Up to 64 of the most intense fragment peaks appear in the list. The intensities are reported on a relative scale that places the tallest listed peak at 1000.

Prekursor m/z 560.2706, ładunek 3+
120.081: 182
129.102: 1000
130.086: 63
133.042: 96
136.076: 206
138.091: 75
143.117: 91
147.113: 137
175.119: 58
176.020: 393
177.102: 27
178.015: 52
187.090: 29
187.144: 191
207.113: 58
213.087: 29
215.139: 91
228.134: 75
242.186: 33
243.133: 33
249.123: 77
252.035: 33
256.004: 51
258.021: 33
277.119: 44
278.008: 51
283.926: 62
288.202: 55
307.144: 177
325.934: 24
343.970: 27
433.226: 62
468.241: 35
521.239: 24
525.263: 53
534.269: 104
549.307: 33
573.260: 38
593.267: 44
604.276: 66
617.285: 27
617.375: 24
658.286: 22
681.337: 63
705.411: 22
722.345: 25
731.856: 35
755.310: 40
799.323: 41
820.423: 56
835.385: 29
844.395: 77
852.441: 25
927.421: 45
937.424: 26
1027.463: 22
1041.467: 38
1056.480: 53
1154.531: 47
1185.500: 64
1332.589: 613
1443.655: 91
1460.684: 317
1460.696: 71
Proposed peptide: IKFEEM[Carbamidomethyl]YFNLC[Carbamidomethyl]K, probability 15%; or IKFE[Carbamidomethyl]EMYFNLC[Carbamidomethyl]K, probability 10%; or IKFEE[Carbamidomethyl]MYFNLC[Carbamidomethyl]K, probability 10%
Precursor neutral mass: 1677.790 Da
Peaks accounted for (best match): 147.113 = y1, 307.144 = y2, 534.269 = y4, 681.337 = y5, 844.395 = y6, 242.186 = b2, 835.385 = b6, 573.260 = b8²⁺, 129.102 = y1-H2O, 130.086 = y1-NH3, 120.081 = immonium F, 133.042 = immonium C(cam), 136.076 = immonium Y

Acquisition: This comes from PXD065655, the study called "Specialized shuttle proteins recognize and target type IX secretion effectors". The sample material stems from Flavobacterium johnsoniae. Conditions of this sample: strain: CJ1827 (streptomycin-resistant derivative of ATCC 17061); material: cell lysate; medium: Casitone Yeast Extract (CYE); extract: anti-GFP co-immunoprecipitation after DSSO cross-linking. The protein sample was treated with trypsin for digestion. The spectra were recorded on Q Exactive Plus. Charge deconvolution was applied to those fragments whose charge was readable.